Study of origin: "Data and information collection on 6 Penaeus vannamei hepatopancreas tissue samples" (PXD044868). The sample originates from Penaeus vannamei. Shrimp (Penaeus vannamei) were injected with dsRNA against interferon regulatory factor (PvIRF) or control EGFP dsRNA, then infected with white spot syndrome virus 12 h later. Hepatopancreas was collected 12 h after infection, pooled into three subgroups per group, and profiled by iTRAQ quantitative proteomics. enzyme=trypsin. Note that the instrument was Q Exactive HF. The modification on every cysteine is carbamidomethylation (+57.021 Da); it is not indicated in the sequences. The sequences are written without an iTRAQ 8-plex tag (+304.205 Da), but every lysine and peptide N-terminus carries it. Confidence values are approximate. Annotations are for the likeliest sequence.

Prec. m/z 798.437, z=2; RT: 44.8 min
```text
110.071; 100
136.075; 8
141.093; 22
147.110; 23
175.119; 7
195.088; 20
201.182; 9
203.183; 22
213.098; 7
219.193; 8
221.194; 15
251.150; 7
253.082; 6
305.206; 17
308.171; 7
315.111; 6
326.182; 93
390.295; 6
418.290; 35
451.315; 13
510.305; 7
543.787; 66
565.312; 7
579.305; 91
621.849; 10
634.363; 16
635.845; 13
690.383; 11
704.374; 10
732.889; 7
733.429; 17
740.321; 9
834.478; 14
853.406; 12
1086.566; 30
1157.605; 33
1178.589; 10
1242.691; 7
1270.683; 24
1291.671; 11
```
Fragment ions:
* 110.071 = Imm-H
* 326.182 = y3
* 579.305 = b8^2
* 543.787 = b7^2
* 418.290 = b1
* 1157.605 = b8
* 1086.566 = b7
* 1270.683 = b9
* 195.088 = int HG
* 733.429 = b4
* 634.363 = b3
* 834.478 = b5
* 635.845 = b9^2
* 1178.589 = y11
* 704.374 = b10^2
* 251.150 = int IH
* 308.171 = y3-H2O
* 732.889 = b11^2
* 510.305 = y5
* 1242.691 = a9
* 390.295 = a1
Rank 1: ISEVTHDAIHGL, 99%
Modified residues: only the fixed ones
Molecular formula: C63[13C]7H114N19[15N]O22
Intensity explained: 73%
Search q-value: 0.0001
Protein match: Putative leucine-rich glioma-inactivated protein 1-like (C7M84_006289, A0A3R7MFS1)
Measured neutral mass: 1594.859 Da